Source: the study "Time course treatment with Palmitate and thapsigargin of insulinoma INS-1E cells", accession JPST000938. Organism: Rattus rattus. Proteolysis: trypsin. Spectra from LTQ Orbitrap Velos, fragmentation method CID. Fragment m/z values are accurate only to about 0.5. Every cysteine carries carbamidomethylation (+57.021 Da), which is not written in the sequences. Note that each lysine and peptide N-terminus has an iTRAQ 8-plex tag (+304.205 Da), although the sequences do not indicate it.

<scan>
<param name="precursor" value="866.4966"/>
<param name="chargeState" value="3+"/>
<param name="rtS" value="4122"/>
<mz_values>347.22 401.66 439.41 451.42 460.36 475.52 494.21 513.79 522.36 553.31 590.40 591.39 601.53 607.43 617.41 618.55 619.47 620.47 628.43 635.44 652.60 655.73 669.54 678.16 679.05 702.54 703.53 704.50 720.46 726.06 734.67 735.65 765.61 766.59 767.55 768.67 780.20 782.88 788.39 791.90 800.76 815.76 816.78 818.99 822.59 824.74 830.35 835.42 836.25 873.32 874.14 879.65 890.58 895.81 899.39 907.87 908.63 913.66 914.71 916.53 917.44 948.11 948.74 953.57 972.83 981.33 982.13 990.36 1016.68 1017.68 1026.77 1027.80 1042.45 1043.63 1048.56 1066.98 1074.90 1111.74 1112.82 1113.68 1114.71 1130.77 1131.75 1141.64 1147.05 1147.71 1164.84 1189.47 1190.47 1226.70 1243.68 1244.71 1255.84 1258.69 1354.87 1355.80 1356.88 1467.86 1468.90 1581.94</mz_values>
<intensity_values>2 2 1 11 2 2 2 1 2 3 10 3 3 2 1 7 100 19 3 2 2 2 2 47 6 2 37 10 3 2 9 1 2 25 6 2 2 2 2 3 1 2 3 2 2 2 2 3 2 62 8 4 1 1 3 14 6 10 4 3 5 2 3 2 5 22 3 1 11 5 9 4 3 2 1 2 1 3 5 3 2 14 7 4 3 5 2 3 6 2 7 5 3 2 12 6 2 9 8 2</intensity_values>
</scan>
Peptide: GLDIPLLDNVINYSFPAK
Conf.: 0.99
Not ruled out: none
Elemental formula: C107[13C]14H193N27[15N]2O33
Calculated monoisotopic mass: 2596.4726 Da
Mass error: -1.8 ppm
Backbone bonds with an ion: 15 of 17
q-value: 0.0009
Residues whose order the peaks leave open: G1-L2, P5-L6
Matched peaks: y1 at 451.42; y2 at 522.36; y3 at 619.47; y4 at 766.59; y6 at 1016.68; y7 at 1130.77; y8 at 1243.68; y14^2 at 948.11; b2 at 475.52; b3 at 590.40; b4 at 703.53; b6 at 913.66; b7 at 1026.77; b8 at 1141.64; b9 at 1255.84; b9^2 at 628.43; b10 at 1354.87; b10^2 at 678.16; b11 at 1467.86; b11^2 at 734.67; b12 at 1581.94; b13^2 at 873.32; b14^2 at 916.53; y3-18 at 601.53; b14-18^2 at 907.87; b15-18^2 at 981.33; b3+i at 591.39; y3+i at 620.47; b4+i at 704.50; y4+i at 767.55; b6+i at 914.71; y6+i at 1017.68; b7+i at 1027.80; y7+i at 1131.75; y8+i at 1244.71; b10+i at 1355.80; b11+i at 1468.90